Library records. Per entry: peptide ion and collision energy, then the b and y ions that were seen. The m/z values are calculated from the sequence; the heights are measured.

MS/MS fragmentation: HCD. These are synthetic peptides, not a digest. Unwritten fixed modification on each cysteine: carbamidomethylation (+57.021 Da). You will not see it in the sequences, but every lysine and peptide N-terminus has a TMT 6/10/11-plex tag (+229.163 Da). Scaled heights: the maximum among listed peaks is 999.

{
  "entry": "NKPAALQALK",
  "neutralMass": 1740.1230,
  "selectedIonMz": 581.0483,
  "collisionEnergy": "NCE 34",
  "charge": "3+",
  "peakList": [[245.184, 20, "y2++"], [344.213, 100, "b1"], [344.731, 30, "y4++"], [351.239, 440, "b2++"], [376.276, 440, "y1"], [399.766, 20, "b3++"], [435.284, 310, "b4++"], [470.803, 859, "b5++"], [489.360, 450, "y2"], [520.837, 30, "y8++"], [527.345, 899, "b6++"], [560.397, 689, "y3"], [591.374, 999, "b7++"], [626.893, 559, "b8++"], [683.435, 220, "b9++"], [688.456, 450, "y4"], [699.466, 130, "y9++"], [701.471, 100, "b2"], [801.540, 220, "y5"], [869.561, 30, "b4"], [872.577, 120, "y6"], [940.598, 90, "b5"], [943.614, 20, "y7"], [1040.667, 180, "y8"], [1053.682, 80, "b6"], [1181.741, 20, "b7"]]
}

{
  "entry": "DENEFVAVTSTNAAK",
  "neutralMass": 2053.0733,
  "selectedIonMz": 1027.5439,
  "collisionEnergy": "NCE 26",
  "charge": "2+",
  "peakList": [[345.197, 290, "b1"], [376.276, 679, "y1"], [447.313, 360, "y2"], [474.240, 320, "b2"], [518.350, 200, "y3"], [588.283, 170, "b3"], [632.393, 160, "y4"], [717.325, 579, "b4"], [733.441, 240, "y5"], [820.473, 460, "y6"], [864.394, 500, "b5"], [921.520, 999, "y7"], [963.462, 849, "b6"], [1020.589, 500, "y8"], [1034.499, 539, "b7"], [1091.626, 819, "y9"], [1133.568, 719, "b8"], [1190.694, 320, "y10"], [1234.615, 200, "b9"], [1337.763, 140, "y11"], [1466.805, 60, "y12"]]
}

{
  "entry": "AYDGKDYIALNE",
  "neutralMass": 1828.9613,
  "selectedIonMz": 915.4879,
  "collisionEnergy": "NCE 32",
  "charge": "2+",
  "peakList": [[262.103, 70, "y2"], [301.207, 100, "b1"], [375.187, 20, "y3"], [464.271, 60, "b2"], [554.806, 679, "b6++"], [579.298, 410, "b3"], [636.337, 450, "b7++"], [692.879, 649, "b8++"], [722.372, 10, "y6"], [728.398, 999, "b9++"], [784.940, 490, "b10++"], [841.961, 400, "b11++"], [993.577, 20, "b5"], [1108.604, 80, "b6"], [1251.678, 200, "y9"], [1271.667, 60, "b7"], [1366.705, 30, "y10"], [1384.751, 60, "b8"], [1455.788, 50, "b9"], [1529.769, 50, "y11"], [1568.872, 20, "b10"]]
}

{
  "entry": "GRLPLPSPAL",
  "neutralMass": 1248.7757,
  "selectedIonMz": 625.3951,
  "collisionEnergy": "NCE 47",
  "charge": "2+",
  "peakList": [[132.102, 100, "y1"], [203.139, 300, "y2"], [287.192, 120, "b1"], [300.192, 999, "y3"], [383.760, 420, "b5++"], [387.224, 140, "y4"], [432.287, 280, "b6++"], [443.293, 559, "b2"], [475.803, 200, "b7++"], [484.277, 140, "y5"], [524.329, 60, "b8++"], [556.377, 120, "b3"], [559.848, 20, "b9++"], [653.430, 120, "b4"], [694.413, 20, "y7"], [766.514, 300, "b5"], [863.566, 20, "b6"], [950.598, 80, "b7"]]
}

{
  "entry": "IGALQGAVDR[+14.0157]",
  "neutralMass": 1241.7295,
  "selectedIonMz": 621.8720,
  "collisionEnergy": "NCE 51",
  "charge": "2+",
  "peakList": [[189.135, 999, "y1"], [304.162, 50, "y2"], [343.254, 230, "b1"], [400.276, 390, "b2"], [403.230, 20, "y3"], [471.313, 669, "b3"], [474.267, 20, "y4"], [531.289, 50, "y5"], [584.397, 240, "b4"], [659.347, 10, "y6"], [712.456, 100, "b5"], [769.477, 100, "b6"], [840.514, 20, "b7"], [900.490, 30, "y9"]]
}

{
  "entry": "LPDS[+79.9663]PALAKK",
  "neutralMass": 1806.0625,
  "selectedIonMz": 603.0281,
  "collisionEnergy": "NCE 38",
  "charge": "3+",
  "peakList": [[343.254, 539, "b1"], [367.270, 40, "y2++"], [376.276, 80, "y1"], [402.789, 120, "y3++"], [440.307, 10, "b2"], [459.331, 150, "y4++"], [494.850, 40, "y5++"], [543.376, 999, "y6++"], [555.334, 210, "b3"], [626.875, 40, "y7++"], [732.915, 60, "y9++"], [733.534, 20, "y2"], [804.571, 40, "y3"], [917.655, 20, "y4"]]
}

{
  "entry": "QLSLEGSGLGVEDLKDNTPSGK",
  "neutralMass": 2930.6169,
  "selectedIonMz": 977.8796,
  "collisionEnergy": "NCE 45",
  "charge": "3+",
  "peakList": [[358.229, 999, "b1"], [376.276, 260, "y1"], [433.297, 150, "y2"], [471.313, 300, "b2"], [520.329, 100, "y3"], [558.345, 470, "b3"], [617.382, 519, "y4"], [671.429, 180, "b4"], [709.424, 20, "y9++"], [718.430, 100, "y5"], [766.938, 20, "y10++"], [800.472, 160, "b5"], [832.473, 100, "y6"], [857.493, 80, "b6"], [944.525, 70, "b7"], [947.500, 70, "y7"], [1001.547, 120, "b8"], [1114.631, 40, "b9"], [1171.652, 40, "b10"]]
}

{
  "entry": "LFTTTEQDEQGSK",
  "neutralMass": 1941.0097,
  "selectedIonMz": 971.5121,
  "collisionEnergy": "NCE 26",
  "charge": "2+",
  "peakList": [[343.254, 959, "b1"], [376.276, 410, "y1"], [463.308, 190, "y2"], [490.323, 689, "b2"], [520.329, 529, "y3"], [591.370, 460, "b3"], [648.388, 430, "y4"], [692.418, 380, "b4"], [777.430, 999, "y5"], [793.466, 250, "b5"], [892.457, 380, "y6"], [922.508, 430, "b6"], [1020.516, 410, "y7"], [1050.567, 220, "b7"], [1149.558, 270, "y8"], [1165.594, 709, "b8"], [1250.606, 330, "y9"], [1294.636, 240, "b9"], [1351.654, 290, "y10"], [1422.695, 160, "b10"], [1452.702, 360, "y11"], [1479.716, 70, "b11"], [1566.749, 80, "b12"], [1599.770, 400, "y12"]]
}

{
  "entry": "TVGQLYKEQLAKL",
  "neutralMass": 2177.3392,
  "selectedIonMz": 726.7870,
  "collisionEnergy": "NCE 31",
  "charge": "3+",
  "peakList": [[331.218, 370, "b1"], [430.286, 290, "b2"], [487.308, 80, "b3"], [489.360, 210, "y2"], [560.397, 360, "y3"], [615.366, 160, "b4"], [624.889, 430, "b7++"], [644.424, 230, "y7++"], [673.481, 180, "y4"], [689.411, 999, "b8++"], [725.955, 200, "y8++"], [728.450, 120, "b5"], [753.440, 330, "b9++"], [782.497, 100, "y9++"], [801.540, 160, "y5"], [809.982, 200, "b10++"], [845.501, 120, "b11++"], [846.527, 80, "y10++"], [875.037, 210, "y11++"], [891.514, 70, "b6"], [924.572, 200, "y12++"], [930.582, 100, "y6"]]
}

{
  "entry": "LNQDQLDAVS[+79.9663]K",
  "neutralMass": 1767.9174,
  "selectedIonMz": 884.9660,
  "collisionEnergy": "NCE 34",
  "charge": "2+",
  "peakList": [[343.254, 539, "b1"], [376.276, 619, "y1"], [457.297, 370, "b2"], [585.356, 180, "b3"], [700.383, 999, "b4"], [828.441, 410, "b5"], [941.525, 230, "b6"], [1056.552, 939, "b7"], [1127.589, 270, "b8"], [1226.658, 130, "b9"]]
}

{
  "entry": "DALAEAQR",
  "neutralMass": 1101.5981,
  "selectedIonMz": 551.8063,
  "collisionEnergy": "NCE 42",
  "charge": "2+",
  "peakList": [[175.119, 999, "y1"], [303.178, 70, "y2"], [344.193, 50, "y6++"], [345.197, 569, "b1"], [374.215, 519, "y3"], [416.234, 509, "b2"], [503.257, 60, "y4"], [529.318, 889, "b3"], [574.294, 180, "y5"], [600.355, 749, "b4"], [687.378, 130, "y6"], [729.398, 969, "b5"], [758.416, 849, "y7"], [800.435, 270, "b6"]]
}